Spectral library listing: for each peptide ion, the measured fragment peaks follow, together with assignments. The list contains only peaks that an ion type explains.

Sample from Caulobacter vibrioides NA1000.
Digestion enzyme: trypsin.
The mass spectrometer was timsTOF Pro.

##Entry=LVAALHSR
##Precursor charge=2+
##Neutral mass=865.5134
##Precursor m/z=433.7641
245.124 | 4 y2-NH3
262.148 | 21 y2
284.194 | 4 b3
322.188 | 13 int(ALH)
382.182 | 12 y3-NH3
393.227 | 28 int(AALH)
399.209 | 46 y3
494.275 | 4 y4-H2O
495.263 | 6 y4-NH3
512.295 | 51 y4
565.313 | 4 y5-H2O
566.304 | 8 y5-NH3
583.330 | 100 y5
654.370 | 20 y6
753.437 | 73 y7
Chance of being right: 99%